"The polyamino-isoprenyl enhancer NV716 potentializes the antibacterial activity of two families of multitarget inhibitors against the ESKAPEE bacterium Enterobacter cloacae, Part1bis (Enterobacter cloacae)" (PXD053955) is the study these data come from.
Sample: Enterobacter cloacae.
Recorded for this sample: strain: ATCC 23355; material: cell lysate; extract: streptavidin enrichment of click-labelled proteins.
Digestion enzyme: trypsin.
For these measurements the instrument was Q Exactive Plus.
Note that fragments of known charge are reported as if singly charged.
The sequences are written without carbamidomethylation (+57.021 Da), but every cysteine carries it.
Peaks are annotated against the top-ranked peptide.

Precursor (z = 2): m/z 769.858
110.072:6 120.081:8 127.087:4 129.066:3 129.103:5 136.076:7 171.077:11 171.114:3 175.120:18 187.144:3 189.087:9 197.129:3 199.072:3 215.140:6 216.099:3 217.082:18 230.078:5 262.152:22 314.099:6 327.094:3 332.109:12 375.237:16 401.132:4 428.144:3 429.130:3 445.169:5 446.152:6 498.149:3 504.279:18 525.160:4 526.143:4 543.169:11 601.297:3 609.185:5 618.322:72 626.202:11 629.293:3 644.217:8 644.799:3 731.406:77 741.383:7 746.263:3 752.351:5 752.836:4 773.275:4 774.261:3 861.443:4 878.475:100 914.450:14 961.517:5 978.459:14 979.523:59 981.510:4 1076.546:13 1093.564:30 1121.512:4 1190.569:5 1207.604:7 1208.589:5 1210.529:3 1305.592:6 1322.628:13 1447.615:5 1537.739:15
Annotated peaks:
y(1) +R 175.12
y(2) +S 262.15
y(3) +L 375.24
y(4) +E 504.28
y(5) +N 618.32
y(6) +I 731.41
y(7) +F 878.48
y(8) +T 979.52
y(9) +N 1093.56
y(10) +N 1207.60
y(11) +D 1322.63
b(2) +TD 217.08
b(3) +D 332.11
b(4) +N 446.15
y(5)-NH3 601.30
y(7)-NH3 861.44
y(8)-H2O 961.52
y(9)-NH3 1076.55
b(2)-H2O 199.07
b(3)-H2O 314.10
b(4)-H2O 428.14
b(4)-NH3 429.13
b(5)-NH3 543.17
b(6)-NH3 644.22
a(2) 189.09
internal-NT 216.10
internal-DN 230.08
internal-DNNT 445.17
immonium F 120.08
Likeliest peptide: TDDNNTFINELSR
Certainty: secure
Elemental formula: C63H99N19O26
Theoretical neutral mass: 1537.7009 Da
Share of listed intensity explained: 75%
Backbone bonds with an ion: 11 of 12
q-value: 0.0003
From protein: Quinone-dependent D-lactate dehydrogenase (dld, A0A7H8UG69)
Protein's organism: Enterobacter cloacae
Neutral mass: 1537.701 Da